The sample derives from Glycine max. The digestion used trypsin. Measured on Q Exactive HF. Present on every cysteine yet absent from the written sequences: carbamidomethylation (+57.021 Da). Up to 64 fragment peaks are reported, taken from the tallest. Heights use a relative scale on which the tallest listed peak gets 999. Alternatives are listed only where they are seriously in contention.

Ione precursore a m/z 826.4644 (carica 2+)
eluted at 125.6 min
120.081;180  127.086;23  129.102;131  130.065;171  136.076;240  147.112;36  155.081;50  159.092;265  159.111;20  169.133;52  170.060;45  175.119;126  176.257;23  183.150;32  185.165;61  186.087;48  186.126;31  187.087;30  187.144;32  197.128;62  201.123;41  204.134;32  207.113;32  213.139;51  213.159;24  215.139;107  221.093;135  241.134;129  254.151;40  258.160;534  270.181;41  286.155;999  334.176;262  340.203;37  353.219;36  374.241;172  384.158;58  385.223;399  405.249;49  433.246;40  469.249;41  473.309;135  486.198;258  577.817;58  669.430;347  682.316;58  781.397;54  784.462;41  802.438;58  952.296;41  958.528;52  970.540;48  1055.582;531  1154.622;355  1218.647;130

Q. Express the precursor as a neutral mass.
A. Mass (neutral) 1650.914 Da, computed as (m/z − 1.00728) × 2.

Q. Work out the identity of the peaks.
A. 147.112: y1 +K; 204.134: y2 +G; 374.241: y4 +GL; 473.309: y5 +V; 669.430: y7 +PV; 784.462: y8 +D; 970.540: y9 +W; 1154.622: y11 +PS; 577.817: y11^2+; 286.155: b2 +WV; 385.223: b3 +V; 129.102: y1-H2O; 258.160: a2; 169.133: PV-CO internal; 185.165: VL-CO internal; 197.128: PV internal; 213.159: VL internal; 270.181: VGL internal; 353.219: PVVG internal; 486.198: PSWD internal; 682.316: PSWDPV internal; 159.092: imm W

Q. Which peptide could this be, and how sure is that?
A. WVVLPSWDPVVGLGK, very strong
Another precursor seems to contribute: YGLVYPGVGWVVWR (2+, m/z 825.94): 175.119: y1; 221.093: b2; 334.176: b3; 433.246: b4; 802.438: y6; 958.528: y8; 1055.582: y9; 1218.647: y10